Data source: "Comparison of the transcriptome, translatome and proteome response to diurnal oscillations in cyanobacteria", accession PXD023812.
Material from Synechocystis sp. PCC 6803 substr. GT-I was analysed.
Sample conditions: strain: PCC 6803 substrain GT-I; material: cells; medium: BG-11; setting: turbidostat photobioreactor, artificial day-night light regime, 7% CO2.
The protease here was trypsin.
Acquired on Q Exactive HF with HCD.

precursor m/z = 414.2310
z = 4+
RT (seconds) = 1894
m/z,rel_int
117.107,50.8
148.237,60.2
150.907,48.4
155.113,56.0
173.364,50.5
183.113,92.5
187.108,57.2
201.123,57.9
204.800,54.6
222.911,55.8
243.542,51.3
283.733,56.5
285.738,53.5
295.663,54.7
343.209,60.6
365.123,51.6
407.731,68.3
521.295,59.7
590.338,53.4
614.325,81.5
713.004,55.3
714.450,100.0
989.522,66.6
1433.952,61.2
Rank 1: VSAQNINIEASVPRR
Certainty: 0.90
Share of listed intensity explained: 17%
Protein match: Phycobilisome rod-core linker polypeptide CpcG (cpcG, P73093)
Residues: 235-249
Protein's organism: Synechocystis sp.
Precursor neutral mass: 1652.895 Da
Peaks accounted for: 343.209 is y6++ | 407.731 is y7++ | 521.295 is y9++ | 187.108 is b2